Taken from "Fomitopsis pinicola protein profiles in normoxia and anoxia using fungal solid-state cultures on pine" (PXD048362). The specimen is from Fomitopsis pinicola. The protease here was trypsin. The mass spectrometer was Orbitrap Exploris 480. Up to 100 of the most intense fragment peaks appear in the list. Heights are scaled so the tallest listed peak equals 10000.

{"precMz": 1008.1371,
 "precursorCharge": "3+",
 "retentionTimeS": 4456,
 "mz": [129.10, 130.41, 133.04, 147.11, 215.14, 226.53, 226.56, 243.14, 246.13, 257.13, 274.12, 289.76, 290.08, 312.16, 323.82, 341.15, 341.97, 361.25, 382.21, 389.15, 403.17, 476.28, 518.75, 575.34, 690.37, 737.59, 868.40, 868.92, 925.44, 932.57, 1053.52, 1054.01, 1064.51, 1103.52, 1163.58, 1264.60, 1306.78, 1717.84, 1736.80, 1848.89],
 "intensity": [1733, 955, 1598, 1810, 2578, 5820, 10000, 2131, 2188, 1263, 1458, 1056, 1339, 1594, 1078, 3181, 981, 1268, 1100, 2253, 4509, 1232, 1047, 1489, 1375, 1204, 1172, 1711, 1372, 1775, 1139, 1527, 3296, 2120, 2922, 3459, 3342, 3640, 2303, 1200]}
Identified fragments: y1 (147.11), y3 (361.25), y4 (476.28), y5 (575.34), y6 (690.37), y16 2+ (868.40), y17 (1848.89), y21 2+ (1103.52), b2 (243.14), b3 (403.17), y1-H2O (129.10), a2 (215.14), int GAQ (257.13), int C[Carbamidomethyl]ID (389.15), immonium C(cam) (133.04)
Candidate: LEC[Carbamidomethyl]IDWTGAQIGNNDSSDDIKDVDLTK (prob. 90%)
Modifications: carbamidomethylation on C3
Formula: C126H200N34O50S
Mass error: +0.7 ppm
Backbone bonds with an ion: 10 of 26
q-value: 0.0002
Protein match: Formamidase (FOMPIDRAFT_1063503, S8EV26)
Observed mass: 3021.389 Da